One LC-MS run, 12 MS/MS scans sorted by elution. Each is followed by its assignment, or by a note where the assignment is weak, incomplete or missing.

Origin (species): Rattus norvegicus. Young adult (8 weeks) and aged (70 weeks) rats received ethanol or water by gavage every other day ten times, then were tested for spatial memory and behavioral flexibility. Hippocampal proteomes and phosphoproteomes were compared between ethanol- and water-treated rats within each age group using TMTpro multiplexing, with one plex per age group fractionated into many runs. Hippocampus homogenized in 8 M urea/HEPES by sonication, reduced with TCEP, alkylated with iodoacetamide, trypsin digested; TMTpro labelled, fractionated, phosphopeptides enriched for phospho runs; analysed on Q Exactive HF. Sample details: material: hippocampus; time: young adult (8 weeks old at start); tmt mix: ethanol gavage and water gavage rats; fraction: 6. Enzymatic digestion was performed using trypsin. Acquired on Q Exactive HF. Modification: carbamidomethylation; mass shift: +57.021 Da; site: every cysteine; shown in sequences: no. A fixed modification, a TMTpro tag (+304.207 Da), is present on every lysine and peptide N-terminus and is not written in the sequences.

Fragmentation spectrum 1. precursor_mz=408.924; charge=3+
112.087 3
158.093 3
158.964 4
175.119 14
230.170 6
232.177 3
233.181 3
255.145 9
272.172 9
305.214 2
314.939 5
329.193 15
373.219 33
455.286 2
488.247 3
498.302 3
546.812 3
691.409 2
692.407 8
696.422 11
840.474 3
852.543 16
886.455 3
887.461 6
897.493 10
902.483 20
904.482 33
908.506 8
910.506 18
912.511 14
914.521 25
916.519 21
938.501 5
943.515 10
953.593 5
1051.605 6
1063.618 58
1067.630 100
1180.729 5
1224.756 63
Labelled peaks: no assignments
Peptide call: not identified

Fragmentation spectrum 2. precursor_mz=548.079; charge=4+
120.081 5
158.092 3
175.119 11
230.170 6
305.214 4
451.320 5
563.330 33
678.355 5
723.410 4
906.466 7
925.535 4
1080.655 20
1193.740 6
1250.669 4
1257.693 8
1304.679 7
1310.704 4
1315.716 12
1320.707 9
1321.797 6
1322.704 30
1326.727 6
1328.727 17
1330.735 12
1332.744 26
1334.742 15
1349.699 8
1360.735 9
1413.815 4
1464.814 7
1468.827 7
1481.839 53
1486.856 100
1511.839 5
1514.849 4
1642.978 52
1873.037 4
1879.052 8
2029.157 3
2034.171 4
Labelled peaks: no assignments
Peptide call: no reliable match

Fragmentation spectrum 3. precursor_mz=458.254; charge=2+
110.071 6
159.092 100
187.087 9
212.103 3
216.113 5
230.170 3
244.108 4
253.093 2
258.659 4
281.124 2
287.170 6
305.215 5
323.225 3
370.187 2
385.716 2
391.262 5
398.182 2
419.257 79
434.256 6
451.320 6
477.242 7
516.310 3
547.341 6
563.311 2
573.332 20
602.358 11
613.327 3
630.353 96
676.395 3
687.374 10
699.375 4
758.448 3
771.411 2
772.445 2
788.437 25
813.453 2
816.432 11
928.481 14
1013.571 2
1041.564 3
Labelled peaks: no assignments
Peptide call: unidentified

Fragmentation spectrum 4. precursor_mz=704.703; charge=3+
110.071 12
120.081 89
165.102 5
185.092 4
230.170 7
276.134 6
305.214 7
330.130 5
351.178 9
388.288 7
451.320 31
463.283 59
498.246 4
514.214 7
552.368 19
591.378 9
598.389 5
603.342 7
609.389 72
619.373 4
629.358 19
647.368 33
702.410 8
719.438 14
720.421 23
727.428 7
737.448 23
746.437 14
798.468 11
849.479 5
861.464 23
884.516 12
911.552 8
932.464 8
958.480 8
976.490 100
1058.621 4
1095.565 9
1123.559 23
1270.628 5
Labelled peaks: no assignments
Peptide call: unknown

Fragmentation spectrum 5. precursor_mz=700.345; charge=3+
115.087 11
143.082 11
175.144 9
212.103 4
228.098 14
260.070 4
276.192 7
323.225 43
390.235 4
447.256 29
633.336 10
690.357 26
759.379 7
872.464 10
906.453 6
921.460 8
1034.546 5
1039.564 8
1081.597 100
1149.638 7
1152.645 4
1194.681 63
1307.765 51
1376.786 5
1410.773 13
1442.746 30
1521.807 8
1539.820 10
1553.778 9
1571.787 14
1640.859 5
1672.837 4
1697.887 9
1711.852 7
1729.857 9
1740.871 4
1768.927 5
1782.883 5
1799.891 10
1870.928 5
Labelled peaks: no assignments
Peptide call: unknown

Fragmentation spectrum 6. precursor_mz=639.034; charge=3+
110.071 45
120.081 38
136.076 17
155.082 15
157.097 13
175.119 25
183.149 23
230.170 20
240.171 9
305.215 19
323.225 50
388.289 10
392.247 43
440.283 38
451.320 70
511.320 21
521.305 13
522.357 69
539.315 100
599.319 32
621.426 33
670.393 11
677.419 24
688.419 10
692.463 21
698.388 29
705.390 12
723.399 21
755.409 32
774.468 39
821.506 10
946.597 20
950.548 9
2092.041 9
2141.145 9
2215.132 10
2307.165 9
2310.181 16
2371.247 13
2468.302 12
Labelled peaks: no assignments
Peptide call: none found

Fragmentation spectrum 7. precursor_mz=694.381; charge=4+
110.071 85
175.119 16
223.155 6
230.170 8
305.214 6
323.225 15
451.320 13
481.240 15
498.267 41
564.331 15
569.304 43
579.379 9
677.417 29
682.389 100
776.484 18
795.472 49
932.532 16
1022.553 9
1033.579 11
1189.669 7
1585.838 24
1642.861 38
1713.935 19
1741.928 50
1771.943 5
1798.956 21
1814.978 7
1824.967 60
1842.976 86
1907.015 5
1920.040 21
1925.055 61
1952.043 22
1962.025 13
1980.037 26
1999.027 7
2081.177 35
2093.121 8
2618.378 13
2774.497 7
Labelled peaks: no assignments
Peptide call: no confident match

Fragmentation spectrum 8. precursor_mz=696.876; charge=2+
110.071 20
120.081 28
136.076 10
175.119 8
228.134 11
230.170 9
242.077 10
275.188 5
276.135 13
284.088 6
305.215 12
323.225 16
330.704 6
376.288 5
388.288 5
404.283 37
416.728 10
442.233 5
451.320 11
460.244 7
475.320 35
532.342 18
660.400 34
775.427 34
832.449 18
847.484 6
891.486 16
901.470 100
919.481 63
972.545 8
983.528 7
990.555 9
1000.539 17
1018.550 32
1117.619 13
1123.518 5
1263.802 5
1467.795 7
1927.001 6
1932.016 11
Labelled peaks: no assignments
Peptide call: none found

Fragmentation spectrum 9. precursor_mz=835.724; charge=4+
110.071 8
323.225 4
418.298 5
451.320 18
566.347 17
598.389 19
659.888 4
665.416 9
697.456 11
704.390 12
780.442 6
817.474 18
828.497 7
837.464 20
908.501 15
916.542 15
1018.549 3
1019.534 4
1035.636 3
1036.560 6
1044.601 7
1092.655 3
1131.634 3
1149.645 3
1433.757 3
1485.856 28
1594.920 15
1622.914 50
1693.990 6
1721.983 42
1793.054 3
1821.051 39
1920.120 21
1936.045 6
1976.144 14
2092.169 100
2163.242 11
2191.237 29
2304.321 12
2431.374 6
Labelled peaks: no assignments
Peptide call: none found

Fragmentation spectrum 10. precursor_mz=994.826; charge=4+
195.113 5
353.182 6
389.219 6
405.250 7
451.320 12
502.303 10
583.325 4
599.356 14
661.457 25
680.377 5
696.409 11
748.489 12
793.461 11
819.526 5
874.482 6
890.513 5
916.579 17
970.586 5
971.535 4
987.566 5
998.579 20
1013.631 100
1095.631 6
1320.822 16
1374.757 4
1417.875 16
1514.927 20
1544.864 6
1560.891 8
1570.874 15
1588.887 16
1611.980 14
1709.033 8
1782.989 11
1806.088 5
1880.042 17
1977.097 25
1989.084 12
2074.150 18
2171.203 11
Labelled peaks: no assignments
Peptide call: no peptide assigned

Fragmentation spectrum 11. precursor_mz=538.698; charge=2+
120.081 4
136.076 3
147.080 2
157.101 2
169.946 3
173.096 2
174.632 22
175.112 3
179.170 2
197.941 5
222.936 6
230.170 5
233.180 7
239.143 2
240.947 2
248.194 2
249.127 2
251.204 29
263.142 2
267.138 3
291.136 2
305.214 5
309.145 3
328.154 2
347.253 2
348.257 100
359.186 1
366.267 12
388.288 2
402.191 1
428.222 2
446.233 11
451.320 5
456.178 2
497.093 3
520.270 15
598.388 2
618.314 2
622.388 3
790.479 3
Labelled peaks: no assignments
Peptide call: no reliable match

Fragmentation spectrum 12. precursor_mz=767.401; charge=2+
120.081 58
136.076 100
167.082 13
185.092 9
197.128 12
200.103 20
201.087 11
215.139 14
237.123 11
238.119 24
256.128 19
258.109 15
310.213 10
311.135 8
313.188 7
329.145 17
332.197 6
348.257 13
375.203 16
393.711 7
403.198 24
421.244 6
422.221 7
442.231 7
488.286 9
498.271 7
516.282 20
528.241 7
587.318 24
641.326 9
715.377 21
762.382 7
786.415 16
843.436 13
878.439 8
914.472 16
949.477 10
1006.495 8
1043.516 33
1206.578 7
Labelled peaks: no assignments
Peptide call: none found